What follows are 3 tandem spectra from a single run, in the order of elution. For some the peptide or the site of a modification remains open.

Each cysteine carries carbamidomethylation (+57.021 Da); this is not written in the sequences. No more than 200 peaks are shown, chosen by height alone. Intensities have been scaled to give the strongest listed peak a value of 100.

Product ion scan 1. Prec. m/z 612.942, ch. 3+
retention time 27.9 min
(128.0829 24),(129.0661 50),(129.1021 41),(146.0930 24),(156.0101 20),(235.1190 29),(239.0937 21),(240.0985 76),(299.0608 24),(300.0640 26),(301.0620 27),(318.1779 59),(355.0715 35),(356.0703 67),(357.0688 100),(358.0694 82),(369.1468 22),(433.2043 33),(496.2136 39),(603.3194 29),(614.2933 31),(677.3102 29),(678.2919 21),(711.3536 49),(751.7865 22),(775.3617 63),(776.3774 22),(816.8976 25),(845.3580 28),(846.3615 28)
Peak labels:
  318.1779 y3 +GNK
  433.2043 y4 +N[Deamidated]
  603.3194 y6 +AV
  775.3617 y8 +GD
  677.3102 b6
  129.1021 y1-18
  240.0985 b2-17
  845.3580 b8-17
  846.3615 b8-17 M+1
Shortlist:
  QQPHEGQGAEGDAVN[Deamidated]GNK - 0.90

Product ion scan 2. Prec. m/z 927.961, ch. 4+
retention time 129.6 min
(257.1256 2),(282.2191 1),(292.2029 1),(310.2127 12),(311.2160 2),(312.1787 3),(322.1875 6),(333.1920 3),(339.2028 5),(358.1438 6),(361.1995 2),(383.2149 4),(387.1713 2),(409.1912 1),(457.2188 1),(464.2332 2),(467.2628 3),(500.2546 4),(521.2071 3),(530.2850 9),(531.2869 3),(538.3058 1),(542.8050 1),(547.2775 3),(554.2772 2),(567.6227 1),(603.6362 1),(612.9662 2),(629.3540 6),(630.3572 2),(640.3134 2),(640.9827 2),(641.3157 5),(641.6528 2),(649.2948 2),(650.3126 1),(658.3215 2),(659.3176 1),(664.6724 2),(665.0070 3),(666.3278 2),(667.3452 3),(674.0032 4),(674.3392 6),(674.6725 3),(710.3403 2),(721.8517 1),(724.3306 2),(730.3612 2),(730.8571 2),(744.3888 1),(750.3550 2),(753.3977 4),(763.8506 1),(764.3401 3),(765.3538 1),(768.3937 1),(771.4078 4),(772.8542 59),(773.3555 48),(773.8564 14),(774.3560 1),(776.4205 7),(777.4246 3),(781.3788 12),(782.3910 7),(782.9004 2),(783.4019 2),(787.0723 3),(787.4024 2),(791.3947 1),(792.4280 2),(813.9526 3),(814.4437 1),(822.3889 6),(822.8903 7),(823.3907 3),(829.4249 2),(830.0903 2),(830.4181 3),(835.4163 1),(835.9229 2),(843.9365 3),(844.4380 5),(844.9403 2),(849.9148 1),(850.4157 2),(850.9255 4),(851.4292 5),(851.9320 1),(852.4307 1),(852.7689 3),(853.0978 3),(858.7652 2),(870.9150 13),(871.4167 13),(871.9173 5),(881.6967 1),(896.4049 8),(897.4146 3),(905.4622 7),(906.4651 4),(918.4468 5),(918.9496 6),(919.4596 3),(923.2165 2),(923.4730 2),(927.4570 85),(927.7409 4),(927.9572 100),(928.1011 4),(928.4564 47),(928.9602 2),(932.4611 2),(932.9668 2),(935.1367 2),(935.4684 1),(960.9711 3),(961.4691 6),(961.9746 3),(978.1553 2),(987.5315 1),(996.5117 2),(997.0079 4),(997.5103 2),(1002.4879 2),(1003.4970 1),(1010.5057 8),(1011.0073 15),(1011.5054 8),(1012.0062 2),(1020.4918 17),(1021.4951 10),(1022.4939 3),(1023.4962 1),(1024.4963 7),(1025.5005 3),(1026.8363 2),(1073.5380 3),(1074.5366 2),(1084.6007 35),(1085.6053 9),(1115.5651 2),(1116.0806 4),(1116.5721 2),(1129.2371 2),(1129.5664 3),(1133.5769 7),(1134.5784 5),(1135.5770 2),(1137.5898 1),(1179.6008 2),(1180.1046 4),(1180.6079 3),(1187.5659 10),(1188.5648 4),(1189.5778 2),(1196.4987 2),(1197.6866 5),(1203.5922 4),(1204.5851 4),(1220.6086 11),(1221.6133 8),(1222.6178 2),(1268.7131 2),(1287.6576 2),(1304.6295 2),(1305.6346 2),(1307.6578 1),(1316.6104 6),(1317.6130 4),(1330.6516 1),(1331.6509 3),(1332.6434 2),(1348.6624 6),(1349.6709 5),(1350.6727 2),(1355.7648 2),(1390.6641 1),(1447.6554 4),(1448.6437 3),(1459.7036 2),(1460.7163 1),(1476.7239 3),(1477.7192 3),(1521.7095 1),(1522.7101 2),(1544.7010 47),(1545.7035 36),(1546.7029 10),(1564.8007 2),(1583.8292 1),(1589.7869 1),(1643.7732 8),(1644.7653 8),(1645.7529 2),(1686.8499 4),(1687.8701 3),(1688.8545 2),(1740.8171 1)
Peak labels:
  312.1787 y2 +HR
  383.2149 y3 +A
  530.2850 y4 +F
  629.3540 y5 +V
  776.4205 y6 +F
  905.4622 y7 +E
  1020.4918 y8 +D
  1133.5769 y9 +I
  1220.6086 y10 +S
  1348.6624 y11 +Q
  1476.7239 y12 +Q
  1686.8499 y14 +PI
  843.9365 y14^2
  322.1875 b3 +IAH
  750.3550 b7
  850.9255 b15^2
  567.6227 b15^3
  932.4611 b16^2 +Y
  960.9711 b17^2 +G
  640.9827 b17^3
  1010.5057 b18^2 +V
  674.0032 b18^3
  1115.5651 b20^2 +PI
  1179.6008 b21^2 +Q
  829.4249 b22^3 +Q
  1002.4879 y8-18
  1203.5922 y10-17
  1330.6516 y11-18
  1331.6509 y11-17
  666.3278 y11-17^2
  1459.7036 y12-17
  835.4163 y14-17^2
  361.1995 b4-18
  310.2127 internal VPI
  339.2028 internal PIQ
  457.2188 internal VHYG
  467.2628 internal PIQQ
  311.2160 internal VPI M+1
  531.2869 y4 M+1
  630.3572 y5 M+1
  641.3157 b17^3 M+1
  641.6528 b17^3 M+2
  674.3392 b18^3 M+1
  674.6725 b18^3 M+2
  777.4246 y6 M+1
  835.9229 y14-17^2 M+1
  844.4380 y14^2 M+1
  844.9403 y14^2 M+2
  851.4292 b15^2 M+1
  851.9320 b15^2 M+2
  852.4307 b15^2 M+3
  906.4651 y7 M+1
  932.9668 b16^2 M+1
  961.4691 b17^2 M+1
  961.9746 b17^2 M+2
  1003.4970 y8-18 M+1
  1011.0073 b18^2 M+1
  1011.5054 b18^2 M+2
  1012.0062 b18^2 M+3
  1021.4951 y8 M+1
  1022.4939 y8 M+2
  1023.4962 y8 M+3
  1134.5784 y9 M+1
  1135.5770 y9 M+2
  1180.1046 b21^2 M+1
  1180.6079 b21^2 M+2
  1204.5851 y10-17 M+1
  1221.6133 y10 M+1
  1222.6178 y10 M+2
  1332.6434 y11-17 M+1
  1349.6709 y11 M+1
  1350.6727 y11 M+2
  1460.7163 y12-17 M+1
  1477.7192 y12 M+1
Shortlist:
  IAHGQQDLTERNTVHYGVPIQQSIDEFVFAHR selected as M+3 - 0.80
  IAHGQQDLTERN[Deamidated]TVHYGVPIQQSIDEFVFAHR selected as M+2 - 0.10

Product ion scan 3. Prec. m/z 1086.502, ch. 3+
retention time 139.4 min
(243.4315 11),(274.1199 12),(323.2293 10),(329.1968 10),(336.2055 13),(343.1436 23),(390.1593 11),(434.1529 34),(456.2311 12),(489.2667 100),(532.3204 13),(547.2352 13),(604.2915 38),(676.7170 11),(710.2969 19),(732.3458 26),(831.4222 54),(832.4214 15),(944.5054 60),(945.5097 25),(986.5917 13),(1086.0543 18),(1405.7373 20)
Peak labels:
  489.2667 y5
  604.2915 y6 +D
  732.3458 y7 +Q
  831.4222 y8 +V
  944.5054 y9 +I
  1405.7373 y13
  274.1199 b2 +LC
  434.1529 b3 +C
  547.2352 b4 +I
  710.2969 b5 +Y
  832.4214 y8 M+1
  945.5097 y9 M+1
Shortlist:
  LCCIYGMGM[Oxidation]QGTFDEAFSNIIVQDPSTGK selected as M+2 - 0.45
  LCCIYGM[Oxidation]GMQGTFDEAFSNIIVQDPSTGK selected as M+2 - 0.40

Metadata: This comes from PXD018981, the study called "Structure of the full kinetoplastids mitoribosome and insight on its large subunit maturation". Species in the dataset: Leishmania tarentolae and Trypanosoma cruzi cruzi. Proteins precipitated in cold ammonium acetate/methanol, digested with trypsin, analysed by nanoLC-MS/MS on a Q Exactive Plus with EASY-nanoLC 1000, label-free. Proteins were proteolysed with trypsin. Fragmentation: HCD.